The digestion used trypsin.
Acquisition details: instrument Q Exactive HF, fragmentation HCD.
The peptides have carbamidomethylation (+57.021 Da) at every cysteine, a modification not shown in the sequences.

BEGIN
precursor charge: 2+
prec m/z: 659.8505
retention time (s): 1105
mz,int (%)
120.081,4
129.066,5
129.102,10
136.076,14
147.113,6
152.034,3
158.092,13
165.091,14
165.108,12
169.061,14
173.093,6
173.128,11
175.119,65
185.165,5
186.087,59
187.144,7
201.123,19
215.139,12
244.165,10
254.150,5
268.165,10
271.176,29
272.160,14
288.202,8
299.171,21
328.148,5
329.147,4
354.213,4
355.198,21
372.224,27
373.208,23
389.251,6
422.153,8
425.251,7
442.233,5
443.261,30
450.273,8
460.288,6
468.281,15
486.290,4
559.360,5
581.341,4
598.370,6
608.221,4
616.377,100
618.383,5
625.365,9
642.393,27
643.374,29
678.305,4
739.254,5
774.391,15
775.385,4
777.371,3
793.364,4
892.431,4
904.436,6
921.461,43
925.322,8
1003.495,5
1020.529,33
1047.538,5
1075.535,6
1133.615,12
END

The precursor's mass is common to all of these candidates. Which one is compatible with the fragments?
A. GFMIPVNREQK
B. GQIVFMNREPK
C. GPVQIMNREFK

It's B: GQIVFMNREPK. Count the b and y ions that match: 1 for A, 10 for B and 2 for C.

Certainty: 99%
Assigned peaks:
147.11,y1
244.17,y2
373.21,y3
774.39,y6
921.46,y7
1020.53,y8
1133.62,y9
186.09,b2
299.17,b3
1075.54,b9
129.10,y1-H2O
355.20,y3-H2O
904.44,y7-NH3
1003.50,y8-NH3
169.06,b2-NH3
158.09,a2
271.18,a3
1047.54,a9
120.08,imm(F)